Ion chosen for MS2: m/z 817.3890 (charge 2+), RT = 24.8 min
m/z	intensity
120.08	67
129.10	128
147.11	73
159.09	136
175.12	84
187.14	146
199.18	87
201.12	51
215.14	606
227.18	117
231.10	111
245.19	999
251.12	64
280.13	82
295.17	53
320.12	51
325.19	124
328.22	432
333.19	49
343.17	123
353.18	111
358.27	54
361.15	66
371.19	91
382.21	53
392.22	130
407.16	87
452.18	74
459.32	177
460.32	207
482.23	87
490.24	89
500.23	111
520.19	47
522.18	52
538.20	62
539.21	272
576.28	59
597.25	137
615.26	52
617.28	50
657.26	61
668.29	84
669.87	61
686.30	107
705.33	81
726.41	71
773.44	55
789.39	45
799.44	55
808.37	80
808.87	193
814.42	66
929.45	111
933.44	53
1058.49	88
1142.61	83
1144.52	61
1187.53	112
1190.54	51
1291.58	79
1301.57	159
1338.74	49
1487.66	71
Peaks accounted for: imm(F) = 120.08, y(1)-H2O = 129.10, y(1) = 147.11, imm(W) = 159.09, int(PNL) = 325.19, y(2) = 333.19, b(3) = 343.17, b(4) = 490.24, y(4) = 576.28, y(5) = 705.33, precursor-H2O++ = 808.37, precursor-NH3++ = 808.87, b(7) = 814.42, b(8) = 929.45, y(7) = 933.44, b(9) = 1058.49, y(9) = 1144.52, b(10) = 1187.53, y(10) = 1291.58, b(11) = 1301.57, b(12) = 1487.66
Candidate peptides: {"RADFPNLDEENWK": "99%"}
Mods: none
Elemental formula: C72H104N20O24
Theoretical neutral mass: 1632.7532 Da
Error: +6.2 ppm
Protein match: Adenylylsulfate reductase subunit A (SAMN02745219_03058, A0A1M6L506)
Position in protein: 589-601
Observed mass: 1632.763 Da

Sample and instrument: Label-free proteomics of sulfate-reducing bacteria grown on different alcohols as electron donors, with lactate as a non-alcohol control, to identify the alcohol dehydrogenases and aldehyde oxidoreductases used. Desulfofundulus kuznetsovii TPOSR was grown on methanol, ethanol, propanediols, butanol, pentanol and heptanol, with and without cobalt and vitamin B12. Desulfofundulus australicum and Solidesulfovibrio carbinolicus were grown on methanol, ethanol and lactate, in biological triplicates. Proteins were digested with trypsin. Instrument used: Orbitrap Exploris 480. Fragmentation used: HCD.